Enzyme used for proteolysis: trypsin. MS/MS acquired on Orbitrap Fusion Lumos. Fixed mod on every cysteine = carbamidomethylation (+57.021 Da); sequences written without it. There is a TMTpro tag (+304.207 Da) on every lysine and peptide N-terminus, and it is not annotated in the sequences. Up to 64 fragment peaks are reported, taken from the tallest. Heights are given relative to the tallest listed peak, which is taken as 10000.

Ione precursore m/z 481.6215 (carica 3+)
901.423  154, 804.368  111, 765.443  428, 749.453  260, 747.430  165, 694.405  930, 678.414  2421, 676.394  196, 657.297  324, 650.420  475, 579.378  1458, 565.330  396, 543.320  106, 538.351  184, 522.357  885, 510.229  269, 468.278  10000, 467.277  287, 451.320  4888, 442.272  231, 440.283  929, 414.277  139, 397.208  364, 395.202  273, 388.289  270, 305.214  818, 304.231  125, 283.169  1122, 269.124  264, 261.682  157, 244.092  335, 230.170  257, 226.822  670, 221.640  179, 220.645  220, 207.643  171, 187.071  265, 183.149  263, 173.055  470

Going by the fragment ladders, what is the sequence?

The 3+ precursor ion, m/z 481.6215, has neutral mass 1441.843 Da.

Start at 19.018 (water plus a proton) and follow the y series from the C-terminus:
y1 451.320: +432.302 = K(+304.21)
y2 522.357: +71.037 = A
y3 579.378: +57.021 = G
y4 694.405: +115.027 = D
y5 765.443: +71.038 = A
Subtract the last y ion from the whole peptide (MH+): 677.41 = an unresolved gap

With a proton (1.007) as the starting point, the b ladder from the N-terminus reads:
b1 468.278: +467.271 = Y with the terminal +304.21
b2 565.330: +97.052 = P
b3 678.414: +113.084 = L/I
b4 749.453: +71.039 = A

Match = YPLADGAK, mass (calc.) = 1441.843 Da. The steps do not tell L from I, so the letters chosen there are not shown by the ladders.

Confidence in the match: secure
Annotation:
  451.320 y_1
  522.357 y_2
  261.682 y_2²⁺
  579.378 y_3
  694.405 y_4
  765.443 y_5
  468.278 b_1
  565.330 b_2
  678.414 b_3
  749.453 b_4
  676.394 y_4-H2O
  747.430 y_5-H2O
  440.283 a_1
  650.420 a_3
  173.055 DG internal
  187.071 AD internal
  244.092 ADG internal
  397.208 PLAD internal
  305.214 whole tag